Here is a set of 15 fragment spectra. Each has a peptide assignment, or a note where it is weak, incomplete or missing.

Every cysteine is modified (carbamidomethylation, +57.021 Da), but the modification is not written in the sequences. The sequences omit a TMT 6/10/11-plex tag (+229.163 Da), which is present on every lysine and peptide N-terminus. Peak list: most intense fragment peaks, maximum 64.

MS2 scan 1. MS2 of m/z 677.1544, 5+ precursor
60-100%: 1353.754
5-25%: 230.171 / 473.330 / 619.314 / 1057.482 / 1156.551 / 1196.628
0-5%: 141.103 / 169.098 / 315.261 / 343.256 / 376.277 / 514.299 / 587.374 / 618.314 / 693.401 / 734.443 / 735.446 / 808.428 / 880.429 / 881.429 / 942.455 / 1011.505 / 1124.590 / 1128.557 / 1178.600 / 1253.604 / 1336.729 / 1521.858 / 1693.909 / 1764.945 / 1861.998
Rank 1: FHPDTDDVPVPAPAGDQKEVDTSEK - 99%
PTMs: only the fixed ones
Marked peaks: 1057.48 (b7+) | 230.17 (whole tag) | 1156.55 (b8+) | 1862.00 (y13+) | 376.28 (y1+) | 514.30 (b2+) | 1693.91 (y11+) | 693.40 (y4+) | 1253.60 (b9+) | 1521.86 (y9+) | 1128.56 (a8+) | 808.43 (y5+) | 942.46 (b6+) | 1764.95 (y12+)

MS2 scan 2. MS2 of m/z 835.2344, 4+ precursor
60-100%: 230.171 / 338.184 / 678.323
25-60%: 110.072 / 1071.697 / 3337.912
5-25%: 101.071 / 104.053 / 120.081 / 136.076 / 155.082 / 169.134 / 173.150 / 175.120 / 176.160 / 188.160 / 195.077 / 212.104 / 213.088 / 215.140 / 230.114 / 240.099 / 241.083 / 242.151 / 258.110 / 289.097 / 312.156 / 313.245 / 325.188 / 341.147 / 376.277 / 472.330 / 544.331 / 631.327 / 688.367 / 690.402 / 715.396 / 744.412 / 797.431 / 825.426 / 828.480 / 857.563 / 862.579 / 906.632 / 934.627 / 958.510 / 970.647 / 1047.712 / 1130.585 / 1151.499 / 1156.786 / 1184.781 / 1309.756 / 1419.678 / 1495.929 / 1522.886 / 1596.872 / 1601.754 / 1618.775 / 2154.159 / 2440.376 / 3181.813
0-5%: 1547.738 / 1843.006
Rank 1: NGVKITLPVDFVTADKFDENAK - 90%
PTMs: only the fixed ones
Marked peaks: 230.17 (whole tag) | 1071.70 (b6+) | 3337.91 (precursor+) | 1184.78 (b7+) | 1495.93 (b10+) | 376.28 (y1+) | 1309.76 (y7+) | 857.56 (b4+) | 970.65 (b5+) | 1156.79 (a7+) | 120.08 (F immonium) | 2154.16 (y15+) | 690.40 (y4+) | 544.33 (y3-NH3+) | 1596.87 (y10+) | 1843.01 (y12+)

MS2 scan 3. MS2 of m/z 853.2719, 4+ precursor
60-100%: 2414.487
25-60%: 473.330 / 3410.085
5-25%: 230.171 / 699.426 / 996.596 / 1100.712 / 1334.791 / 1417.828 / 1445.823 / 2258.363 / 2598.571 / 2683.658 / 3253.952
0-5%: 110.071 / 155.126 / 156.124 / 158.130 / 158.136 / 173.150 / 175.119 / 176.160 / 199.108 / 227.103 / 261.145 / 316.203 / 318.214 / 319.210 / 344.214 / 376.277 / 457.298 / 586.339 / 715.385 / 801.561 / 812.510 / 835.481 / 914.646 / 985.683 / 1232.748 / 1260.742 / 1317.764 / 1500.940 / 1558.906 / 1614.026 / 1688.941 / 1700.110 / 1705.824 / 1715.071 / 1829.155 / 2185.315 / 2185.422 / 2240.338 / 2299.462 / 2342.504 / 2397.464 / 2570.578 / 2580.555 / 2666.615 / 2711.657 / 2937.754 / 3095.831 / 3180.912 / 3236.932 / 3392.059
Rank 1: VQTPEVDVKGKKPDIDITGPK - 90%
PTMs: only the fixed ones
Marked peaks: 3410.09 (precursor+) | 473.33 (y2+) | 230.17 (whole tag) | 2937.75 (b19+) | 376.28 (y1+) | 457.30 (b2+) | 316.20 (y4++) | 2666.62 (b16+)

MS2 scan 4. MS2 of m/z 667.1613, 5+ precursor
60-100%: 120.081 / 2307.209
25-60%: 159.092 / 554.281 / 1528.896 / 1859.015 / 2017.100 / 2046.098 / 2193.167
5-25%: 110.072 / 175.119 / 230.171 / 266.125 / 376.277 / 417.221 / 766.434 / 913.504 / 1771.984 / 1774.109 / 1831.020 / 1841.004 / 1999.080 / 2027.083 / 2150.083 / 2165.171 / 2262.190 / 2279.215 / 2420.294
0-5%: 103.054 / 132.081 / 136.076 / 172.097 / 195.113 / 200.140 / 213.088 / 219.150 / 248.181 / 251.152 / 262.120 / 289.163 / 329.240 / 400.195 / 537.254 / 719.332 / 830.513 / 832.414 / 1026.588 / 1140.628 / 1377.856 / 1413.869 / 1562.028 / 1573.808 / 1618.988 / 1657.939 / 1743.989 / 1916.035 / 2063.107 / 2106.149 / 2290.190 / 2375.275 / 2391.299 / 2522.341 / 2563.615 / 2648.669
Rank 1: VTMLRPKEDENSWFNLFVIHQNR - 99%
PTMs: only the fixed ones
Marked peaks: 120.08 (F immonium) | 1859.02 (b12+) | 554.28 (y4+) | 159.09 (W immonium) | 1528.90 (b9+) | 1831.02 (a12+) | 110.07 (H immonium) | 913.50 (y7+) | 766.43 (y6+) | 230.17 (whole tag) | 1771.98 (b11+) | 1841.00 (b12-H2O+) | 417.22 (y3+) | 175.12 (y1+) | 2027.08 (b13-H2O+) | 266.13 (internal HQ) | 537.25 (y4-NH3+) | 1657.94 (b10+) | 262.12 (internal FN) | 251.15 (internal IH) | 289.16 (y2+) | 400.20 (y3-NH3+) | 1140.63 (y9+) | 1026.59 (y8+) | 1413.87 (b8+) | 329.24 (b1+) | 830.51 (b5+) | 1743.99 (a11+)

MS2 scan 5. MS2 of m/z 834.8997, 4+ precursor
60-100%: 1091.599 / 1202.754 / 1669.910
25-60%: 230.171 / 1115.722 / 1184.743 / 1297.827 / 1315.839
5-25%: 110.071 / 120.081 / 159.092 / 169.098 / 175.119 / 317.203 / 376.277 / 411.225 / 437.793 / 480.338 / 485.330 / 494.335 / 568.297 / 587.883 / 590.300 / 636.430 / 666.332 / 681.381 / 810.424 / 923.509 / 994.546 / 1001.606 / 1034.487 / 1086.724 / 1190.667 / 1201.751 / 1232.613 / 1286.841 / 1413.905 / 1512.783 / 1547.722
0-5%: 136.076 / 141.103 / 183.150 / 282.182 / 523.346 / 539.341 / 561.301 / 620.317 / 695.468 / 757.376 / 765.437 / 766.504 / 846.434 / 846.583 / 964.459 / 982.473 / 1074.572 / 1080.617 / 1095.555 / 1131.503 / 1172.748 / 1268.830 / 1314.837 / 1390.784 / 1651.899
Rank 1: SYADQSTLHAEDPLSITFMDQHNFSPR - 90%
PTMs: only the fixed ones
Marked peaks: 230.17 (whole tag) | 110.07 (H immonium) | 1547.72 (b12+) | 175.12 (y1+) | 120.08 (F immonium) | 666.33 (b4+) | 317.20 (b1+) | 1232.61 (b9+) | 757.38 (y6+) | 620.32 (y5+) | 136.08 (Y immonium) | 982.47 (b7+) | 964.46 (b7-H2O+) | 1095.56 (b8+) | 1131.50 (y9+)

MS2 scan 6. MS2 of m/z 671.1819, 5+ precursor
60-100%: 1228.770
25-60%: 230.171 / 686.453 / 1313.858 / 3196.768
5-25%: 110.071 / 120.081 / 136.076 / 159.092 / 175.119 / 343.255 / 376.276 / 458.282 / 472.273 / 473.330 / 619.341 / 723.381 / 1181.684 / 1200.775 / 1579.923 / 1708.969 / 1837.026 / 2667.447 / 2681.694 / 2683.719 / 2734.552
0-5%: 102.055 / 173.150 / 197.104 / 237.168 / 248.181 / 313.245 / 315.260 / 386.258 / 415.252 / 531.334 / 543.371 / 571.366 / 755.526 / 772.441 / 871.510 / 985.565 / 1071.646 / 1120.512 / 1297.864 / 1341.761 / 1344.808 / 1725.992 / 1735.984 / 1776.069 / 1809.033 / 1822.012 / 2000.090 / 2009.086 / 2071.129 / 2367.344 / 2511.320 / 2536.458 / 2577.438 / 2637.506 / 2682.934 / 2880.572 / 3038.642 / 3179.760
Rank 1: GGAGFPTGLKWSFMNKPSDGRPK - 90%
PTMs: only the fixed ones
Marked peaks: 686.45 (y4+) | 230.17 (whole tag) | 120.08 (F immonium) | 159.09 (W immonium) | 619.34 (b5+) | 473.33 (y2+) | 472.27 (b4+) | 376.28 (y1+) | 1344.81 (b10+) | 2367.34 (b16+) | 985.57 (y7+) | 1822.01 (y12+) | 415.25 (b3+) | 237.17 (y2++)

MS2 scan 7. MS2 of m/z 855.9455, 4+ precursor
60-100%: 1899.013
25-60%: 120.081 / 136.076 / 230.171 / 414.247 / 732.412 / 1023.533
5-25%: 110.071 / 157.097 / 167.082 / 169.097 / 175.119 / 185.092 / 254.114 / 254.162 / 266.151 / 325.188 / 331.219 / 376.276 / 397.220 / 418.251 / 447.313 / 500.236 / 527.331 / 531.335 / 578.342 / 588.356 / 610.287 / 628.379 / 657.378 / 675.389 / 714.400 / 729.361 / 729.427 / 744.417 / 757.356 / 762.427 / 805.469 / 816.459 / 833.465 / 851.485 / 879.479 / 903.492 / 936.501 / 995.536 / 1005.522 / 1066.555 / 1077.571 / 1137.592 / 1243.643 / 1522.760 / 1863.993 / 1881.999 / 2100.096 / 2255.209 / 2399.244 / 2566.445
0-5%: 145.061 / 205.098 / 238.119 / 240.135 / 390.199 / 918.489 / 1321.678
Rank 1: TSLGSGFGSPSVTDPRPLNPSAYSSTTLPAAR - 99%
PTMs: only the fixed ones
Marked peaks: 1899.01 (y18+) | 120.08 (F immonium) | 732.41 (b6+) | 414.25 (y4+) | 136.08 (Y immonium) | 1023.53 (b9+) | 230.17 (whole tag) | 936.50 (b8+) | 903.49 (y9+) | 578.34 (internal PRPLN) | 816.46 (y8+) | 175.12 (y1+) | 397.22 (y4-NH3+) | 628.38 (y6+) | 1522.76 (b14+) | 995.54 (a9+) | 185.09 (internal SP) | 879.48 (b7+) | 167.08 (internal SP-H2O) | 714.40 (b6-H2O+) | 1066.56 (y10+) | 729.43 (y7+) | 675.39 (b5+) | 527.33 (y5+) | 254.16 (internal PR) | 1882.00 (y18-NH3+) | 531.34 (b3+) | 588.36 (b4+) | 157.10 (internal SP-CO) | 418.25 (b2+) | 2100.10 (b19+) | 851.49 (a7+) | 1005.52 (b9-H2O+) | 500.24 (internal PSVTD) | 1137.59 (y11+) | 331.22 (b1+) | 657.38 (b5-H2O+) | 169.10 (internal PA) | 325.19 (internal PLN) | 1321.68 (y13+) | 205.10 (internal GF) | 918.49 (b8-H2O+) | 240.14 (internal PAA) | 145.06 (internal GS)

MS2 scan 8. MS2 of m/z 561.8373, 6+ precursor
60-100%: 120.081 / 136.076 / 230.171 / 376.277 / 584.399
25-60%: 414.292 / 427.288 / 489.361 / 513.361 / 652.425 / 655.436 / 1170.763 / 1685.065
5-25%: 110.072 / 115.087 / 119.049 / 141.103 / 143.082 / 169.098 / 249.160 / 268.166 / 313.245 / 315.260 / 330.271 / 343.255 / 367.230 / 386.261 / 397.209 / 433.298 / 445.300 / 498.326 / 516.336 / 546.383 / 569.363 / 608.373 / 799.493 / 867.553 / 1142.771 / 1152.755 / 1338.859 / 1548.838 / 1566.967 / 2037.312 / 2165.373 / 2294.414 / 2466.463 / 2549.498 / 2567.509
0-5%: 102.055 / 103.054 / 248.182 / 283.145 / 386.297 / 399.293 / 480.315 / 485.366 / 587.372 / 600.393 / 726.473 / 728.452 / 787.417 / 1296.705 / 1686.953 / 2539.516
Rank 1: IAVAAASKPAVEIKQEGDTFYIK - 99%
PTMs: only the fixed ones
Marked peaks: 376.28 (y1+) | 230.17 (whole tag) | 136.08 (Y immonium) | 120.08 (F immonium) | 584.40 (b4+) | 489.36 (y2+) | 513.36 (b3+) | 414.29 (b2+) | 655.44 (b5+) | 1170.76 (b8+) | 652.43 (y3+) | 427.29 (internal SK-H2O) | 169.10 (internal PA) | 2466.46 (b18+) | 2037.31 (b14+) | 343.26 (b1+) | 498.33 (internal ASK-H2O) | 141.10 (internal PA-CO) | 445.30 (internal SK) | 2549.50 (b19-H2O+) | 1566.97 (b12+) | 397.21 (internal PAVE) | 268.17 (internal PAV) | 1142.77 (a8+) | 1152.76 (b8-H2O+) | 315.26 (a1+) | 115.09 (internal AA-CO) | 143.08 (internal AA) | 516.34 (internal ASK) | 867.55 (internal PAVEIK) | 1338.86 (b10+) | 2294.41 (b16+) | 2567.51 (b19+) | 2165.37 (b15+) | 799.49 (y4+) | 1686.95 (y10+) | 726.47 (b6+) | 485.37 (a3+) | 102.06 (E immonium) | 2539.52 (a19+) | 600.39 (internal EIK) | 728.45 (internal EIKQ) | 386.30 (a2+) | 587.37 (internal AASK)

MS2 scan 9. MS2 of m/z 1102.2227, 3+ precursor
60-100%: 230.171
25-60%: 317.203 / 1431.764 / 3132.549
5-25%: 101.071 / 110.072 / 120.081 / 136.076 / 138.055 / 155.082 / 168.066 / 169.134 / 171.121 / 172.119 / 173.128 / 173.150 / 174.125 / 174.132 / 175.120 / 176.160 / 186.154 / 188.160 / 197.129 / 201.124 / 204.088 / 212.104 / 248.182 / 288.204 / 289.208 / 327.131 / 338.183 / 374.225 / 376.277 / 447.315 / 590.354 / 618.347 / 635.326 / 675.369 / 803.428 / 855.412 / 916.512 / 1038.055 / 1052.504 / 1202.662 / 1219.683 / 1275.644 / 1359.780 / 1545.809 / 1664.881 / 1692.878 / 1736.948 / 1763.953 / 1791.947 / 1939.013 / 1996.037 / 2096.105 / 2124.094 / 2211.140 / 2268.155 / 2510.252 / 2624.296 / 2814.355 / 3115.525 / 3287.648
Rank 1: FEEYGPVIECDIVKDYAFVHMER - 60%
Marked peaks: 230.17 (whole tag) | 120.08 (F immonium) | 175.12 (y1+) | 803.43 (y11-H2O++) | 110.07 (H immonium) | 136.08 (Y immonium) | 1275.64 (b9-H2O+) | 635.33 (b3+) | 855.41 (b5+) | 1052.50 (y8+) | 1736.95 (y12+)

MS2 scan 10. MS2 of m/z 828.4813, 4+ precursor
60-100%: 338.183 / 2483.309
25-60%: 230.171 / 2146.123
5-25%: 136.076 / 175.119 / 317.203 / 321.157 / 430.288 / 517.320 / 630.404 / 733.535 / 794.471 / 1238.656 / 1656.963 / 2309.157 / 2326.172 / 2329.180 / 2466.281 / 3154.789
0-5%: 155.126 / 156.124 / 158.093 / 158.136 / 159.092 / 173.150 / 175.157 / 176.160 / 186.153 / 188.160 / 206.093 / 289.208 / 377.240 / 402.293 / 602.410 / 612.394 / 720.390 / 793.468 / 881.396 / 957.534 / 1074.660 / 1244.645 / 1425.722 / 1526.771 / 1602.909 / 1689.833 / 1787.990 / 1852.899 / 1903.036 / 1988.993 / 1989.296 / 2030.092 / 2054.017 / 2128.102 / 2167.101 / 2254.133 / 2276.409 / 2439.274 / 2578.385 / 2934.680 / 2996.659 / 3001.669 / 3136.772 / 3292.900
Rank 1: FAGSAGWEGTESLKKPEDKK - 90%
PTMs: only the fixed ones
Marked peaks: 230.17 (whole tag) | 733.54 (y2+) | 159.09 (W immonium) | 1074.66 (y5+) | 1989.30 (y9+) | 2276.41 (y12+) | 377.24 (b1+) | 720.39 (b6+) | 2578.39 (b18+) | 2934.68 (y19+)

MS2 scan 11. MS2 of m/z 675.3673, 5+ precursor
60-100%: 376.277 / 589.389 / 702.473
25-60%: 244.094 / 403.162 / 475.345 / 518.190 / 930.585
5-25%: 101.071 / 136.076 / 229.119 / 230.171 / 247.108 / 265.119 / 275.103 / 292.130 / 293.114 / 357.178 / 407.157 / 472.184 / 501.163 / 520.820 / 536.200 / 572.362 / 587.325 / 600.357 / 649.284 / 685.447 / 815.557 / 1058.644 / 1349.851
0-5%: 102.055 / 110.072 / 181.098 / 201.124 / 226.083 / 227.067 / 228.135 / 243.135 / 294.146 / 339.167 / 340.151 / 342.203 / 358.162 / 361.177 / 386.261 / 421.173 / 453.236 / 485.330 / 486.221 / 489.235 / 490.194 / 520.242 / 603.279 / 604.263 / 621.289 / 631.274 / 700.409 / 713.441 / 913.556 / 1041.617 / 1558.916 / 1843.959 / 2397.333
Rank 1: ELDIM[Oxidation]EPKVPDDIYKTHLENNR - 60%
Marked peaks: 230.17 (whole tag) | 136.08 (Y immonium) | 587.33 (b3+) | 2397.33 (y16+) | 700.41 (b4+) | 1843.96 (y13+) | 110.07 (H immonium) | 102.06 (E immonium)

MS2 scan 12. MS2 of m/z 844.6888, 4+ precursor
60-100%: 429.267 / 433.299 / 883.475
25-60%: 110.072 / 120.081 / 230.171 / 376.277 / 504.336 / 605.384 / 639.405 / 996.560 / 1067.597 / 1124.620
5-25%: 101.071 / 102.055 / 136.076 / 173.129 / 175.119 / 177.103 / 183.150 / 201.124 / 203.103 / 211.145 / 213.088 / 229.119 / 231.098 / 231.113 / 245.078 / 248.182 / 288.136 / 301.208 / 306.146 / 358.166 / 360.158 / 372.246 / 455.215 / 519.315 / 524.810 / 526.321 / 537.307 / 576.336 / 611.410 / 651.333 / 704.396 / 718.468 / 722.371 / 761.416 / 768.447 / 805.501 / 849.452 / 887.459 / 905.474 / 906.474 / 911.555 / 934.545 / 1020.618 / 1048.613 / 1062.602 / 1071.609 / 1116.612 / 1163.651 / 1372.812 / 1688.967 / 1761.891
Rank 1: AQPLEDLAGFTELSETSGHTQESLTAGK - 99%
PTMs: only the fixed ones
Marked peaks: 883.48 (b6+) | 433.30 (y2+) | 429.27 (b2+) | 230.17 (whole tag) | 120.08 (F immonium) | 504.34 (y3+) | 605.38 (y4+) | 110.07 (H immonium) | 996.56 (b7+) | 639.41 (b4+) | 376.28 (y1+) | 1067.60 (b8+) | 1124.62 (b9+) | 768.45 (b5+) | 183.15 (internal PL-CO) | 526.32 (b3+) | 611.41 (a4+) | 301.21 (b1+) | 288.14 (internal GFT-H2O) | 455.22 (internal PLED) | 231.10 (internal TE) | 245.08 (internal ED) | 805.50 (y6+) | 201.12 (internal LS) | 102.06 (E immonium) | 1163.65 (y9+) | 934.55 (y7+) | 213.09 (internal TE-H2O) | 101.07 (Q immonium) | 1761.89 (y15+) | 1062.60 (y8+) | 229.12 (internal DL) | 718.47 (y5+) | 211.15 (internal PL) | 173.13 (internal LS-CO) | 306.15 (internal GFT) | 203.10 (internal TE-CO)

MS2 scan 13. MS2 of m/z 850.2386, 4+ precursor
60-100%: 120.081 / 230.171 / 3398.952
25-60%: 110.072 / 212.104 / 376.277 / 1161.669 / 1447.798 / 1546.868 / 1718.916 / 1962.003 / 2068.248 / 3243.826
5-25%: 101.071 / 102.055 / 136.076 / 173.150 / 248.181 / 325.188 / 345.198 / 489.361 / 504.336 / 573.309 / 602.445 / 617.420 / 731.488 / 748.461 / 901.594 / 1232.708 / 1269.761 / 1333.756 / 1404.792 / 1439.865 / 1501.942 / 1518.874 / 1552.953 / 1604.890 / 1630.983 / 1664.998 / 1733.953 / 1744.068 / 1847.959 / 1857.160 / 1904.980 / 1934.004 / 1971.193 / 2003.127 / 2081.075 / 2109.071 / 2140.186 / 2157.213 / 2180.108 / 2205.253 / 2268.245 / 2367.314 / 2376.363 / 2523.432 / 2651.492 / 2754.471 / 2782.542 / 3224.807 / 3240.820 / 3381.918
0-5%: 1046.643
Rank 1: DLDFAQQKLTDKNLGFQMLQK - 90%
PTMs: only the fixed ones
Marked peaks: 230.17 (whole tag) | 120.08 (F immonium) | 1447.80 (b19++) | 376.28 (y1+) | 573.31 (b3+) | 504.34 (y2+) | 345.20 (b1+) | 1733.95 (b11+) | 1518.87 (y20-NH3++) | 1665.00 (y10+) | 617.42 (y3+) | 2205.25 (b13+) | 101.07 (Q immonium) | 1404.79 (b8+) | 748.46 (y4+)

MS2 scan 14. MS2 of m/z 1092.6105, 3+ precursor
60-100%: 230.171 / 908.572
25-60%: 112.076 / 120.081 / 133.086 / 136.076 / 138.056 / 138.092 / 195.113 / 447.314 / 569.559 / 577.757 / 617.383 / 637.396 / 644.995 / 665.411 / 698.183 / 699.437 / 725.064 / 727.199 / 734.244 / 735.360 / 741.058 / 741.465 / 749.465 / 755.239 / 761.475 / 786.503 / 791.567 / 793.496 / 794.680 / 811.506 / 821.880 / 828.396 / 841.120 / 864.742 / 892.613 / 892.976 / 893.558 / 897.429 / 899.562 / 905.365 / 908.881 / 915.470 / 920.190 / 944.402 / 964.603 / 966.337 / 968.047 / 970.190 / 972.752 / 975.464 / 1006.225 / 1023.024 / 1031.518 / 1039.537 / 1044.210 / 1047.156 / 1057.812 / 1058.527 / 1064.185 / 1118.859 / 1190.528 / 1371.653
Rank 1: no peptide assigned

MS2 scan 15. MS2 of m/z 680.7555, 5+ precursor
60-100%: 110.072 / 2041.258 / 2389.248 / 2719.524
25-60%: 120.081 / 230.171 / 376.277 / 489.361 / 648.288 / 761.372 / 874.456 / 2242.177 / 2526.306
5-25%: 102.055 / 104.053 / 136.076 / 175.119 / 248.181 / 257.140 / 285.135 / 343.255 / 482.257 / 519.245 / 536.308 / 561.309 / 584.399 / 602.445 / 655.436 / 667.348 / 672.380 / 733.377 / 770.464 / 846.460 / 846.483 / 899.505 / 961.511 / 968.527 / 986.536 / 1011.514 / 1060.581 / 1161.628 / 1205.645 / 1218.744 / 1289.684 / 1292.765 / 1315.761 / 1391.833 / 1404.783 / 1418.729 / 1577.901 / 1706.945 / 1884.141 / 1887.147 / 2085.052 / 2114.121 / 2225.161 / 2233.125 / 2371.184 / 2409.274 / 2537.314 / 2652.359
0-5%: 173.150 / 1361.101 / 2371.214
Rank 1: CEELLHFQASQREEKEFLMCK - 99%
PTMs: only the fixed ones
Marked peaks: 2389.25 (y15+) | 110.07 (H immonium) | 230.17 (whole tag) | 120.08 (F immonium) | 648.29 (b3+) | 761.37 (b4+) | 2526.31 (y16+) | 874.46 (b5+) | 376.28 (y1+) | 2242.18 (y14+) | 536.31 (y2+) | 102.06 (E immonium) | 2114.12 (y13+) | 667.35 (y3+) | 519.25 (b2+) | 1011.51 (b6+) | 2225.16 (y14-NH3+) | 285.14 (internal HF) | 257.14 (internal HF-CO) | 846.46 (a5+) | 733.38 (a4+) | 104.05 (M immonium)

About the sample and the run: Material from Homo sapiens was analysed. Protease: trypsin. The instrument used was Q Exactive HF-X. Note that fragments of known charge are reported as if singly charged.